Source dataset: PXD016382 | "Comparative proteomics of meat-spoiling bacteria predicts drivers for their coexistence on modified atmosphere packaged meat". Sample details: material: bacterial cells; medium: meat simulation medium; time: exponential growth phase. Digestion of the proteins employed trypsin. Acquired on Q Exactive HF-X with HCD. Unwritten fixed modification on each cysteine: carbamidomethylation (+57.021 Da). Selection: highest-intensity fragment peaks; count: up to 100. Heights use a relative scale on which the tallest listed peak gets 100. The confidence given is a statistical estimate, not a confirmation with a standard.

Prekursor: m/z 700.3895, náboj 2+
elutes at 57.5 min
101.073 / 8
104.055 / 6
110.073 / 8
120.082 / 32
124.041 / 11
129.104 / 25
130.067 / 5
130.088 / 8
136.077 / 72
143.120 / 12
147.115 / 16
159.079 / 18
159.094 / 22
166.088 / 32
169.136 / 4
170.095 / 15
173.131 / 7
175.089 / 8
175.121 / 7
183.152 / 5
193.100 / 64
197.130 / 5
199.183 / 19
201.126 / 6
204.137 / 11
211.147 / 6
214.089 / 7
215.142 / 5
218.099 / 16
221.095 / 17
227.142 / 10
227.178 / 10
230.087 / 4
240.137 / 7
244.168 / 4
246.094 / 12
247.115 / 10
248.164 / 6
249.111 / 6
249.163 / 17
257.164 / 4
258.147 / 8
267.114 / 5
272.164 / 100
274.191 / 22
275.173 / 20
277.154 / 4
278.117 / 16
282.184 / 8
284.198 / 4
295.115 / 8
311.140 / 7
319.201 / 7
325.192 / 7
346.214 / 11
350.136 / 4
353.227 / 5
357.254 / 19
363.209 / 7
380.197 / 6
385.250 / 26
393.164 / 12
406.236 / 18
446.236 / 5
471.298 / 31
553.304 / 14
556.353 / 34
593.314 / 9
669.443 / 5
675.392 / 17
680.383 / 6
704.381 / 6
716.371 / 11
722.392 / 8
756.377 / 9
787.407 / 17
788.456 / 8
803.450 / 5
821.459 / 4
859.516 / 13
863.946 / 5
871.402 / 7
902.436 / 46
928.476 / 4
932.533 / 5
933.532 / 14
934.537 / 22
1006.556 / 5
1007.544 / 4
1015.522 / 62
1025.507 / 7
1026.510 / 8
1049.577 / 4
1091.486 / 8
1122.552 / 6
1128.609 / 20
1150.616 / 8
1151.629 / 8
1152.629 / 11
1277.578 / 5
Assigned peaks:
y1+	147.115
y2+	248.164
y3+	319.201
y4+	406.236
y5+	553.304
y6+	716.371
y7+	787.407
y8+	902.436
y9+	1015.522
y10+	1128.609
b2+	159.079
b3+	272.164
b4+	385.250
y1-H2O+	129.104
y1-NH3+	130.088
a3+	244.168
a4+	357.254
int(GLI)	284.198
int(DAY)	350.136
imm(F)	120.082
imm(Y)	136.077
Possible sequences:
#1 TGLIIDAYFSATK (near certain)
Chemical formula: C65H102N14O20 | Calculated monoisotopic mass: 1398.7395 Da | Mass error: +17.8 ppm | Cleavages seen: 11 of 12 | From protein: Glycerol kinase (glpK, A0AAW9JWY8) | Precursor neutral mass: 1398.764 Da